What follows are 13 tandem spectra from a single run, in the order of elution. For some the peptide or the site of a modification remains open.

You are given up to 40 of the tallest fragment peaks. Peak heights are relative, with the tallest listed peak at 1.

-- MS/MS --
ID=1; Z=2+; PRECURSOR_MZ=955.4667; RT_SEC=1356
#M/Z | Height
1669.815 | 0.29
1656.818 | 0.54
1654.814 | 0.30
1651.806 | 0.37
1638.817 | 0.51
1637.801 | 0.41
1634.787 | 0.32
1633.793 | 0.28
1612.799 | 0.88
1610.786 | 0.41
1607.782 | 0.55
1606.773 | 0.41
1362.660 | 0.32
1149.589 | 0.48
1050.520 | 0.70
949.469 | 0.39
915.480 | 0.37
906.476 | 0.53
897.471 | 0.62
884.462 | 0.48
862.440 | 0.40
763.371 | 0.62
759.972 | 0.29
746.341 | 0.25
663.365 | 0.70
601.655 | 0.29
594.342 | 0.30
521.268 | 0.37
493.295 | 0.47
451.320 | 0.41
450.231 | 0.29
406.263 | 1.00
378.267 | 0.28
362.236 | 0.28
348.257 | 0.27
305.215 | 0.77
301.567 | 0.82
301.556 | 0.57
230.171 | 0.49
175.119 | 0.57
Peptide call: [+304.2071]-TSTS[+79.9663]VTSVNQASTSR, 98%
Modifications: a TMTpro tag on the N-terminus and phosphorylation on S4; Chemical formula: C67[13C]7H130N21[15N]2O33P; Monoisotopic mass: 1908.9115 Da; Precursor error: +3.9 ppm; Cleavages seen: 11 of 14; Organism: Mus musculus; Neutral mass: 1908.919 Da
Ions assigned:
175.119	y1
450.231	y4
521.268	y5
763.371	y7
862.440	y8
949.469	y9
1050.520	y10
1149.589	y11
406.263	b1
493.295	b2
594.342	b3
746.341	y7-NH3
663.365	b4-H3PO4
378.267	a1
906.476	parent-H3PO4 2+
305.215	intact tag

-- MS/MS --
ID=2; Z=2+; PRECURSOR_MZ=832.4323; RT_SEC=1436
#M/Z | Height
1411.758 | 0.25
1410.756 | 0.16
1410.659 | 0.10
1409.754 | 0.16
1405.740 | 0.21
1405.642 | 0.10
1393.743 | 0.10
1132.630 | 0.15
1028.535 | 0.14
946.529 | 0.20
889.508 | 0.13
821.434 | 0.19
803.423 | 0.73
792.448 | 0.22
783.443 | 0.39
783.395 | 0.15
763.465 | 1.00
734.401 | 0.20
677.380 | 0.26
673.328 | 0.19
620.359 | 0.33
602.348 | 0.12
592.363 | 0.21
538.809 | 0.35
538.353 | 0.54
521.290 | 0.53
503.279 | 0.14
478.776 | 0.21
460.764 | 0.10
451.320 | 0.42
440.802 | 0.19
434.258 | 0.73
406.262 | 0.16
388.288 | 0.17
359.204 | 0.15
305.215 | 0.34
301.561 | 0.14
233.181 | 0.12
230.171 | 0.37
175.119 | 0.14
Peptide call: [+304.2071]-ESVGGS[+79.9663]PQSK[+304.2071], 99%
Modifications: a TMTpro tag on the N-terminus, phosphorylation on S6 and a TMTpro tag on K10; Chemical formula: C55[13C]14H117N14[15N]4O26P; Monoisotopic mass: 1662.8475 Da; Precursor error: +1.5 ppm; Cleavages seen: 8 of 9; Organism: Mus musculus; Neutral mass: 1662.850 Da
Ions assigned:
451.320	y1
538.353	y2
763.465	y4
434.258	b1
521.290	b2
620.359	b3
677.380	b4
734.401	b5
889.508	y6-H3PO4
946.529	y7-H3PO4
1132.630	y9-H3PO4
503.279	b2-H2O
602.348	b3-H2O
803.423	b6-H3PO4
1028.535	b8-H3PO4
406.262	a1
592.363	a3
783.443	parent-H3PO4 2+
305.215	intact tag

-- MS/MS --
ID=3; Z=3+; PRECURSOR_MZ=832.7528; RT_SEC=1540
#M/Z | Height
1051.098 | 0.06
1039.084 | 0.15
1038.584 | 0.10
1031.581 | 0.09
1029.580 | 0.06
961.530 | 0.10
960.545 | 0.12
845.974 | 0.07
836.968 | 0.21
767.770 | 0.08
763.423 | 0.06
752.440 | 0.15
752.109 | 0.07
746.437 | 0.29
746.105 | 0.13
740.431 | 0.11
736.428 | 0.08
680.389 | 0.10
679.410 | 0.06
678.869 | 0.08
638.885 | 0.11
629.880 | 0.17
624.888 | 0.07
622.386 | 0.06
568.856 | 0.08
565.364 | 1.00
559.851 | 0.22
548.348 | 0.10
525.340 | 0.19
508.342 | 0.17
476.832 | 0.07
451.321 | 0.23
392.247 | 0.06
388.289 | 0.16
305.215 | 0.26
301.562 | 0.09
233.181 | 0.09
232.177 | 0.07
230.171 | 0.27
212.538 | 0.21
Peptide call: [+304.2071]-SRK[+304.2071]S[+79.9663]SGT[+79.9663]PTM[+15.9949]NGGK[+304.2071], 70% or [+304.2071]-SRK[+304.2071]S[+79.9663]SGTPT[+79.9663]M[+15.9949]NGGK[+304.2071], 15% or [+304.2071]-SRK[+304.2071]SS[+79.9663]GT[+79.9663]PTM[+15.9949]NGGK[+304.2071], 5%
Localization is not certain.
Organism: Mus musculus; Neutral mass: 2495.237 Da
Ions assigned, assuming the first:
451.321	y1
508.342	y2
565.364	y3
679.410	y4
392.247	b1
548.348	b2
960.545	y7-CH4SO
525.340	b4-H3PO4 2+
568.856	b5-H3PO4 2+
305.215	intact tag

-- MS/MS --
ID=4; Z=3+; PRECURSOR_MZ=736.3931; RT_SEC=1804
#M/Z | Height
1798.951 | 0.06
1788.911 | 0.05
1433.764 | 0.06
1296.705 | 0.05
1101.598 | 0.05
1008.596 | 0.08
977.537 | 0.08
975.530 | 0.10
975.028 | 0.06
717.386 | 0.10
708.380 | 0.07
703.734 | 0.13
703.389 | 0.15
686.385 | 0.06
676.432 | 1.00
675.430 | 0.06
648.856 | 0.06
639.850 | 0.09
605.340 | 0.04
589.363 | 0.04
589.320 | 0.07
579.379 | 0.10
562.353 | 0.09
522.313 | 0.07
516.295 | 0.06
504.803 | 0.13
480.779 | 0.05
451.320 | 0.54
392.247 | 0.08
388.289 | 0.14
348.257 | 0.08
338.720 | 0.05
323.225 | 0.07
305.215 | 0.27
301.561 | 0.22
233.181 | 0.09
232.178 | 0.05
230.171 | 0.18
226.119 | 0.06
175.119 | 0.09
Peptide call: [+304.2071]-SK[+304.2071]S[+79.9663]DNSSHPQK[+304.2071], 95%
Modifications: a TMTpro tag on the N-terminus, a TMTpro tag on K2, phosphorylation on S3 and a TMTpro tag on K11; Chemical formula: C72[13C]21H155N20[15N]6O32P; Monoisotopic mass: 2206.1565 Da; Precursor error: +0.4 ppm; Cleavages seen: 5 of 10; Neutral mass: 2206.157 Da
Ions assigned:
451.320	y1
579.379	y2
676.432	y3
338.720	y3 2+
1101.598	y7
392.247	b1
562.353	y2-NH3
1008.596	b4-H3PO4
504.803	b4-H3PO4 2+
605.340	b6-H3PO4 2+
1296.705	b7-H3PO4
648.856	b7-H3PO4 2+
1433.764	b8-H3PO4
717.386	b8-H3PO4 2+
703.734	parent-H3PO4 3+
226.119	internal PQ
305.215	intact tag

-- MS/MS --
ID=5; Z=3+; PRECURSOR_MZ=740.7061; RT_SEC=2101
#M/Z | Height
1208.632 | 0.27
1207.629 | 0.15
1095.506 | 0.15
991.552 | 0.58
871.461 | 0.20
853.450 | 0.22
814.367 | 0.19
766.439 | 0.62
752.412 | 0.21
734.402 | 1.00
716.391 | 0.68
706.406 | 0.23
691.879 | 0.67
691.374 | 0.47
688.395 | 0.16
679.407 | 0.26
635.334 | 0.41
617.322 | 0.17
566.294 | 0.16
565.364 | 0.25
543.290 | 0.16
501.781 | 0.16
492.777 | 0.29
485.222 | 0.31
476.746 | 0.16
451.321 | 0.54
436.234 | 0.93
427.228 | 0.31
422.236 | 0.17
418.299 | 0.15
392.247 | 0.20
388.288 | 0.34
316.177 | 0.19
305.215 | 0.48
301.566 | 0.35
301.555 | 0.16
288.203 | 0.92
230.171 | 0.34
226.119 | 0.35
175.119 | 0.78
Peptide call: [+304.2071]-SSS[+79.9663]SVHLM[+15.9949]PQSNNK[+304.2071], 55% or [+304.2071]-SS[+79.9663]SSVHLM[+15.9949]PQSNNK[+304.2071], 35% or [+304.2071]-SSSS[+79.9663]VHLM[+15.9949]PQSNNK[+304.2071], 10%
Localization is not certain.
Organism: Mus musculus; Neutral mass: 2219.096 Da
Ions assigned, assuming the first:
451.321	y1
565.364	y2
679.407	y3
766.439	y4
991.552	y6
392.247	b1
485.222	b6 2+
635.334	b4-H3PO4
734.402	b5-H3PO4
814.367	b5-H2O
871.461	b6-H3PO4
436.234	b6-H3PO4 2+
492.777	b7-H3PO4 2+
566.294	b8-H3PO4 2+
226.119	internal PQ
305.215	intact tag

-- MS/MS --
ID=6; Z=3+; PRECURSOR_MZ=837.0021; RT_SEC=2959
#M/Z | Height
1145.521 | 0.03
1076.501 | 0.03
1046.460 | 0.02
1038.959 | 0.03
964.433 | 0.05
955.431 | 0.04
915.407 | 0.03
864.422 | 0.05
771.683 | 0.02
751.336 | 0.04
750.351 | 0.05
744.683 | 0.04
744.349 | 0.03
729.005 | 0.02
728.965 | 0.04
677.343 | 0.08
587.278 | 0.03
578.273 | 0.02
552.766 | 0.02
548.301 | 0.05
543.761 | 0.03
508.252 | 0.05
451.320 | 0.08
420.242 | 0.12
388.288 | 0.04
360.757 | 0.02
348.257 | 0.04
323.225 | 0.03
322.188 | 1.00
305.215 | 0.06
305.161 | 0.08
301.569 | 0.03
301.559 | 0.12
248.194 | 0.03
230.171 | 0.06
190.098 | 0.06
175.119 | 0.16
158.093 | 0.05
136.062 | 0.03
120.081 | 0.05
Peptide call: [+304.2071]-DGAES[+79.9663]SRDS[+79.9663]M[+15.9949]EINEADFR, 50% or [+304.2071]-DGAESS[+79.9663]RDS[+79.9663]M[+15.9949]EINEADFR, 45% or [+304.2071]-DGAES[+79.9663]S[+79.9663]RDSM[+15.9949]EINEADFR, 5%
Localization is not certain.
Organism: Mus musculus; Neutral mass: 2507.984 Da
Ions assigned, assuming the first:
175.119	y1
322.188	y2
508.252	y4
751.336	y6
864.422	y7
420.242	b1
548.301	b3
677.343	b4
158.093	y1-NH3
305.161	y2-NH3
1076.501	y9-CH4SO
552.766	b8-H3PO4 2+
120.081	imm F
305.215	intact tag

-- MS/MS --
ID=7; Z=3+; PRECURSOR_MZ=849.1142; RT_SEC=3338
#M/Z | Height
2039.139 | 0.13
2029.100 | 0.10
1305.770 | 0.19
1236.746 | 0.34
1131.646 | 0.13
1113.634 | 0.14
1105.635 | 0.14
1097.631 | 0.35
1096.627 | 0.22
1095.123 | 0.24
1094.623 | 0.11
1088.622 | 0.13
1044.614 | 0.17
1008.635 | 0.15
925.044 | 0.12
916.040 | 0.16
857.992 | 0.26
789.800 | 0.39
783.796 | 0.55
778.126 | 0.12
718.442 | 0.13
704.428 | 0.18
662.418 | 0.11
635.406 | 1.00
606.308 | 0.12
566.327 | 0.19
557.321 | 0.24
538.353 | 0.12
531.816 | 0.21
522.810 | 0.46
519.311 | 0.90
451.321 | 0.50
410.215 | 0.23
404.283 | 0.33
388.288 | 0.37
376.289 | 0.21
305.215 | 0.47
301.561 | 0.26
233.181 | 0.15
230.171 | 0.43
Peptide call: [+304.2071]-VDGK[+304.2071]LDS[+79.9663]PSRS[+79.9663]PSK[+304.2071], 85% or [+304.2071]-VDGK[+304.2071]LDS[+79.9663]PS[+79.9663]RSPSK[+304.2071], 10%
Localization is not certain.
Modifications: a TMTpro tag on the N-terminus, a TMTpro tag on K4, phosphorylation on S7, phosphorylation on S11 and a TMTpro tag on K14; Chemical formula: C85[13C]21H182N22[15N]6O38P2; Monoisotopic mass: 2544.3172 Da; Precursor error: +1.4 ppm; Cleavages seen: 7 of 13; Organism: Mus musculus; Neutral mass: 2544.321 Da
Ions assigned, assuming the first:
451.321	y1
538.353	y2
635.406	y3
404.283	b1
519.311	b2
1008.635	b4
1236.746	b6
704.428	y4-H3PO4
1044.614	y7-H3PO4
522.810	y7-H3PO4 2+
606.308	y8-H3PO4 2+
1305.770	b7-H3PO4
376.289	a1
718.442	internal DGK[+304.2071]L
305.215	intact tag

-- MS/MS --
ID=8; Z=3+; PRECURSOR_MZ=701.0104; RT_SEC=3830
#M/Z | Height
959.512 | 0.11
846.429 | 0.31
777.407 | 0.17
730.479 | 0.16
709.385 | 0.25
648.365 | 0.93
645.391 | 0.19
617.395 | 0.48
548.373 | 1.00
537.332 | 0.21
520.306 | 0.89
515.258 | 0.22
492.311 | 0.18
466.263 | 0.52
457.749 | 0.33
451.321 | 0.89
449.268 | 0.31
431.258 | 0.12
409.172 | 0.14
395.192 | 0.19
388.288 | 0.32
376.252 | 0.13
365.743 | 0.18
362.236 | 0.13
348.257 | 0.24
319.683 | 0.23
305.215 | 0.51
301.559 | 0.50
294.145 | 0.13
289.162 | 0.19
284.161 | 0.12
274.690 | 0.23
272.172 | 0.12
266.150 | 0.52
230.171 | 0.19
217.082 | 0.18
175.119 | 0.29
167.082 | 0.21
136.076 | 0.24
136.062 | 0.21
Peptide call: [+304.2071]-GSAQES[+79.9663]LDTIS[+79.9663]PK[+304.2071], 90% or [+304.2071]-GSAQESLDT[+79.9663]IS[+79.9663]PK[+304.2071], 10%
Localization is not certain.
Modifications: a TMTpro tag on the N-terminus, phosphorylation on S6, phosphorylation on S11 and a TMTpro tag on K13; Chemical formula: C71[13C]14H145N17[15N]4O35P2; Monoisotopic mass: 2100.0038 Da; Precursor error: +2.6 ppm; Cleavages seen: 7 of 12; Organism: Mus musculus; Neutral mass: 2100.009 Da
Ions assigned, assuming the first:
451.321	y1
548.373	y2
274.690	y2 2+
362.236	b1
449.268	b2
520.306	b3
648.365	b4
777.407	b5
617.395	y3-H3PO4
730.479	y4-H3PO4
365.743	y4-H3PO4 2+
431.258	b2-H2O
846.429	b6-H3PO4
959.512	b7-H3PO4
492.311	a3
217.082	internal DT
305.215	intact tag

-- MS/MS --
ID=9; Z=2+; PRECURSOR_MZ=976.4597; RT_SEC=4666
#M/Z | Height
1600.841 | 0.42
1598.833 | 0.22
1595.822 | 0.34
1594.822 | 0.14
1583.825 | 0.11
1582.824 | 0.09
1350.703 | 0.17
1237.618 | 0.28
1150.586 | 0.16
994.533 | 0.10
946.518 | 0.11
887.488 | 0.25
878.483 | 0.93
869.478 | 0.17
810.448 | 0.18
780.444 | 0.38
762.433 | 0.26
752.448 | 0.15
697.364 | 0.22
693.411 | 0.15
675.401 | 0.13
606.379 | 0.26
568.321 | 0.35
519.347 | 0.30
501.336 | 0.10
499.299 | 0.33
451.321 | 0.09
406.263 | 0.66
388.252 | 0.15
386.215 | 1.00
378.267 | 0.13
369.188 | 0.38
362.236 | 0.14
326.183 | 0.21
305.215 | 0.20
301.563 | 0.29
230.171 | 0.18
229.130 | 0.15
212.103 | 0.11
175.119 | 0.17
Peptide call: [+304.2071]-TISSS[+79.9663]PSIES[+79.9663]LPGGR, 65% or [+304.2071]-TISSSPS[+79.9663]IES[+79.9663]LPGGR, 35%
Localization is not certain.
Organism: Mus musculus; Neutral mass: 1950.905 Da
Ions assigned, assuming the first:
175.119	y1
386.215	y4
499.299	y5
406.263	b1
519.347	b2
606.379	b3
693.411	b4
369.188	y4-NH3
568.321	y6-H3PO4
697.364	y7-H3PO4
810.448	y8-H3PO4
994.533	y10-H3PO4
501.336	b2-H2O
675.401	b4-H2O
762.433	b5-H3PO4
946.518	b7-H3PO4
378.267	a1
212.103	internal PGG
305.215	intact tag

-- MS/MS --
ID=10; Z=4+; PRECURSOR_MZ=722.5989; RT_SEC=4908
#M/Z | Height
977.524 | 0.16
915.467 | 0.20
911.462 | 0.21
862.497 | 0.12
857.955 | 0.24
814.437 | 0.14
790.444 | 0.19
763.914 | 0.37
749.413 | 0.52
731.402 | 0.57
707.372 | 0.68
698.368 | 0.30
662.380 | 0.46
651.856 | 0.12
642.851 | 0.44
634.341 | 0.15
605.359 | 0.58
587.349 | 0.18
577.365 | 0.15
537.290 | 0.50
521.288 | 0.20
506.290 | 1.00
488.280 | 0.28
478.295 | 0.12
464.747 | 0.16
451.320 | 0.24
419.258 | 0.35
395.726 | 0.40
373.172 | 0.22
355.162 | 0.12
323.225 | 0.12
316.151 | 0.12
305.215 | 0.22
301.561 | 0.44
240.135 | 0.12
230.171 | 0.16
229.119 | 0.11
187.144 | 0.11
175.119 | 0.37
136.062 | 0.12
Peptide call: [+304.2071]-NSVGSLDS[+79.9663]TIEGSVISS[+79.9663]PRPHQR, 40% or [+304.2071]-NSVGSLDST[+79.9663]IEGSVISS[+79.9663]PRPHQR, 35% or [+304.2071]-NSVGSLDSTIEGS[+79.9663]VISS[+79.9663]PRPHQR, 5% or [+304.2071]-NSVGSLDSTIEGSVIS[+79.9663]S[+79.9663]PRPHQR, 5%
Localization is not certain.
Organism: Mus musculus; Neutral mass: 2886.366 Da
Ions assigned, assuming the first:
175.119	y1
537.290	y4
790.444	y6
395.726	y6 2+
419.258	b1
506.290	b2
605.359	b3
662.380	b4
749.413	b5
862.497	b6
977.524	b7
651.856	y12-H3PO4 2+
488.280	b2-H2O
587.349	b3-H2O
731.402	b5-H2O
478.295	a2
577.365	a3
229.119	internal LD
316.151	internal SLD
373.172	internal GSLD
305.215	intact tag

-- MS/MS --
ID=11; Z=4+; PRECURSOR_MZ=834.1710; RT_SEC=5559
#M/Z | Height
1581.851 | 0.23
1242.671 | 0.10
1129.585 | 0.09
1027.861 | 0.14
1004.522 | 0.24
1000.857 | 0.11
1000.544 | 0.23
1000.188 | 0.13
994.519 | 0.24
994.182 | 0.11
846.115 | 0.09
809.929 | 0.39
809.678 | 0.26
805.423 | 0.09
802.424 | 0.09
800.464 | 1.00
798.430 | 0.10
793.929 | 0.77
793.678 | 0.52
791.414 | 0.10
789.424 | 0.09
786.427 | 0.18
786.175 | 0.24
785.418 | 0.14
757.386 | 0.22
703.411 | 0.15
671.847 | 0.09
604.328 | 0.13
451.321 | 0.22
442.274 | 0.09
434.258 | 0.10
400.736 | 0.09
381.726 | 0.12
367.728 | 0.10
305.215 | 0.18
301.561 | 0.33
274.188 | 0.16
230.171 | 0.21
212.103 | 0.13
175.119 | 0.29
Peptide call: [+304.2071]-ATERPM[+15.9949]AQHSS[+79.9663]RPELLEAEPGGLLTSR, 50% or [+304.2071]-ATERPM[+15.9949]AQHS[+79.9663]SRPELLEAEPGGLLTSR, 40%
Localization is not certain.
Organism: Mus musculus; Neutral mass: 3332.655 Da
Ions assigned, assuming the first:
175.119	y1
703.411	y7
800.464	y8
400.736	y8 2+
1000.544	y10
1129.585	y11
1242.671	y12
1581.851	y15
381.726	b4 2+
671.847	b9 2+
809.678	parent-H3PO4 4+
212.103	internal PGG
305.215	intact tag
809.929	parent-H3PO4 4+ isotope

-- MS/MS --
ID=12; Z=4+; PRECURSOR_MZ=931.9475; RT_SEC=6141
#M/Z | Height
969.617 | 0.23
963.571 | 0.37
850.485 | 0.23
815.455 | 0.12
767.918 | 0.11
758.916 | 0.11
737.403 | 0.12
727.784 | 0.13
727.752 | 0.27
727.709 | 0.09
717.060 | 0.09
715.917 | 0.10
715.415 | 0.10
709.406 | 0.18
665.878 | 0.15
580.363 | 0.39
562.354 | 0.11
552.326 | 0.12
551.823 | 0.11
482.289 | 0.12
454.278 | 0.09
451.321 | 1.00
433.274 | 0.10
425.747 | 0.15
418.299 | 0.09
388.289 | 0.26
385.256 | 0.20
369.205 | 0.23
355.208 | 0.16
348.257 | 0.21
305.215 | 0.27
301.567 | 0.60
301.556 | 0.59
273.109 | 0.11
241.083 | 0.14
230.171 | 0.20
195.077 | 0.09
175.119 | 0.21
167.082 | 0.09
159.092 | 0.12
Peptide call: [+304.2071]-THGHLIPTGTQS[+79.9663]LWVGNSDEDEEQEEK[+304.2071], 30% or [+304.2071]-THGHLIPTGT[+79.9663]QSLWVGNSDEDEEQEEK[+304.2071], 30% or [+304.2071]-THGHLIPT[+79.9663]GTQSLWVGNSDEDEEQEEK[+304.2071], 25%
Localization is not certain.
Organism: Mus musculus; Neutral mass: 3723.761 Da
Ions assigned, assuming the first:
451.321	y1
580.363	y2
709.406	y3
355.208	y3 2+
737.403	b4
369.205	b4 2+
850.485	b5
425.747	b5 2+
963.571	b6
482.289	b6 2+
562.354	y2-H2O
758.916	b12-H3PO4 2+
815.455	b13-H3PO4 2+
159.092	imm W
305.215	intact tag

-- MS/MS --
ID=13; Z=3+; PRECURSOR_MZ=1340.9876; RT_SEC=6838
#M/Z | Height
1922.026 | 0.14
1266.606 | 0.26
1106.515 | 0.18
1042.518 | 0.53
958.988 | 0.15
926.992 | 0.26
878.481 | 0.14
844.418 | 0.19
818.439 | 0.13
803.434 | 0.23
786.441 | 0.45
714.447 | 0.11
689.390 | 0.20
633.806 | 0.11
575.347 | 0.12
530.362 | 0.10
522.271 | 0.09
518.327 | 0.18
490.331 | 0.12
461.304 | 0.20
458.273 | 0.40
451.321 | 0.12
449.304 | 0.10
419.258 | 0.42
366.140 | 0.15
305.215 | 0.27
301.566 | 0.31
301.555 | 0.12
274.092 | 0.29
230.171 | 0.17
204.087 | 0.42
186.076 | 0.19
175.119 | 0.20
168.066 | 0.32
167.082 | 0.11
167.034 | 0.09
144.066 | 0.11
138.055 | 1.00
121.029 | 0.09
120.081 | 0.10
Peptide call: [+304.2071]-NVGNNSFNDIMEANLPSPS[+79.9663]PK[+304.2071]PTPSSDM[+15.9949]TVR, 60% or [+304.2071]-NVGNNSFNDIMEANLPS[+79.9663]PSPK[+304.2071]PTPSSDM[+15.9949]TVR, 25%
Localization is not certain.
Organism: Mus musculus; Neutral mass: 4019.941 Da
Ions assigned, assuming the first:
175.119	y1
522.271	y4
1106.515	y10
818.439	y12 2+
419.258	b1
518.327	b2
575.347	b3
689.390	b4
803.434	b5
1266.606	b9
458.273	y4-CH4SO
844.418	y8-CH4SO
1042.518	y10-CH4SO
786.441	y12-CH4SO 2+
490.331	a2
120.081	imm F
305.215	intact tag

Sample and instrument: The sample comes from Mus musculus. Sample details: material: brain. The digestion used trypsin. Fragmentation was carried out by HCD, with Q Exactive HF as the instrument.